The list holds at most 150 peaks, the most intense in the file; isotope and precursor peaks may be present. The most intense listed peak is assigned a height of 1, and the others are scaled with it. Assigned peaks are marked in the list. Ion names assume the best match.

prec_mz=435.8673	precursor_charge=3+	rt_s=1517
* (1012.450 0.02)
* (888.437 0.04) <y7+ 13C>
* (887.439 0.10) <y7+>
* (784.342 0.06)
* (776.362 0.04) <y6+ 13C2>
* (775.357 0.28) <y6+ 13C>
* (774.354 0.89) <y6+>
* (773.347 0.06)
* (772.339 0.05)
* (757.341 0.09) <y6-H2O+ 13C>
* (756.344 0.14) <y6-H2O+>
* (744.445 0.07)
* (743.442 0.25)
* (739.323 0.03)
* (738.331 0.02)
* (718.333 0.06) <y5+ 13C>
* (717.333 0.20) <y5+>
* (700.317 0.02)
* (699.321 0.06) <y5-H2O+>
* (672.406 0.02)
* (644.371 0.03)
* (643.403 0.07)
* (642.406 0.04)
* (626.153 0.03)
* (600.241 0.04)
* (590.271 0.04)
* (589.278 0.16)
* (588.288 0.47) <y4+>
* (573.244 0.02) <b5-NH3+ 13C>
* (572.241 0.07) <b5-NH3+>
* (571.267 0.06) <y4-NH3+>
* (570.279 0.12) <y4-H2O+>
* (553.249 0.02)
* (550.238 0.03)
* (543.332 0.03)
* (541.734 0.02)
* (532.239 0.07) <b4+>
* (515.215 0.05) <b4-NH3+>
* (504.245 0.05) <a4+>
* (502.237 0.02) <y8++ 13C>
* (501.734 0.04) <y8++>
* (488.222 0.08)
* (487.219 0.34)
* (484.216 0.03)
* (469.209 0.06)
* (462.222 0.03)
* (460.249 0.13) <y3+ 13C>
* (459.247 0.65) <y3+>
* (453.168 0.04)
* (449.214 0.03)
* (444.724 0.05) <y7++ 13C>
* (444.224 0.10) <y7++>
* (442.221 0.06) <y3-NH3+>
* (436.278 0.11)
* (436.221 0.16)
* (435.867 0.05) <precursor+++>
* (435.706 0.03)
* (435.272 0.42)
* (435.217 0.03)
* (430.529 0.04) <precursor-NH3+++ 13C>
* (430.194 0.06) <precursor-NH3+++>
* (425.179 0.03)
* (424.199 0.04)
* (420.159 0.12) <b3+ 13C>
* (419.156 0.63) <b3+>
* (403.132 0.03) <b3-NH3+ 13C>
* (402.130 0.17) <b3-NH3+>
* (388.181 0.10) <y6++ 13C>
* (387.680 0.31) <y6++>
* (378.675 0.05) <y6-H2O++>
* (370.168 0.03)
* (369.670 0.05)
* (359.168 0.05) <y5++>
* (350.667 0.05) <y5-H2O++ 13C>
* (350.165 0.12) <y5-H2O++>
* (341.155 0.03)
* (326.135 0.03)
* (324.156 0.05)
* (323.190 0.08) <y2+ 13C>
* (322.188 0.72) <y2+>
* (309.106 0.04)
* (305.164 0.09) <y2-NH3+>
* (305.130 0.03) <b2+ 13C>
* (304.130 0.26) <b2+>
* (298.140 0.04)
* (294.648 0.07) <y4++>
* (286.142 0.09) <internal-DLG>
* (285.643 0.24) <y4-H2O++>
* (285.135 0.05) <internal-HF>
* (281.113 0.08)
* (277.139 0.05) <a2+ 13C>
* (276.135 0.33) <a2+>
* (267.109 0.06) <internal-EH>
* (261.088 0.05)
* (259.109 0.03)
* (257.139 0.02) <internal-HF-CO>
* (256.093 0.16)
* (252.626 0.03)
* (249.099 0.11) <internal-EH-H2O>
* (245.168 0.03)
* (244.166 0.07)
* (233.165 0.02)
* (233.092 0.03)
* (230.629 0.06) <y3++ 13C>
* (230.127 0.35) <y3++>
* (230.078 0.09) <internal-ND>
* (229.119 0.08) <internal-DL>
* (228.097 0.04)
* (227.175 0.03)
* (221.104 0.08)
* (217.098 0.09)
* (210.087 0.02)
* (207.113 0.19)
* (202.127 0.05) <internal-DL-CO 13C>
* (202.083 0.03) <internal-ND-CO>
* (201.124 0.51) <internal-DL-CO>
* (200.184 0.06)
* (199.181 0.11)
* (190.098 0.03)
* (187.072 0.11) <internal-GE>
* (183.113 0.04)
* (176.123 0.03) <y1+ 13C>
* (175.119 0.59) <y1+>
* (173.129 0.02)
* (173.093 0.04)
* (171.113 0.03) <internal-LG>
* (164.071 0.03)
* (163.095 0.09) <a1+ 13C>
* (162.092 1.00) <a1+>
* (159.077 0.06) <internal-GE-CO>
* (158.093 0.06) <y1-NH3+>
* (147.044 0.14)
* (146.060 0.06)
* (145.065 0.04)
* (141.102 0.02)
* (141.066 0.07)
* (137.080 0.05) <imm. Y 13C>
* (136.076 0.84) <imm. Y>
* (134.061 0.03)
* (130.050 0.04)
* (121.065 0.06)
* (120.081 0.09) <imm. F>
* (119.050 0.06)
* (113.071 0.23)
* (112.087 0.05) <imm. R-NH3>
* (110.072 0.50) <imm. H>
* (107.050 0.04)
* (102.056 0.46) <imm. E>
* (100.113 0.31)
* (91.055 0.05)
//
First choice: (+26)-YNDLGEEHFR 0.85
Modified residues: an acetaldehyde adduct on the N-terminus
Monoisotopic mass: 1304.5786 Da
Error: +1.2 ppm
Matched intensity: 71%
Bonds covered: 8 of 9
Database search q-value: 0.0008
Observed mass: 1304.580 Da
Residues the ladder does not order: Y1-N2

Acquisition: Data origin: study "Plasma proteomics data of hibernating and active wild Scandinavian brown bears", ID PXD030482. The biological material was derived from Ursus arctos arctos. The sample: material: blood plasma (EDTA); extract: 50K MWCO filter permeate. The proteins had been digested by trypsin. MS2 spectra: HCD, acquired on Q Exactive HF.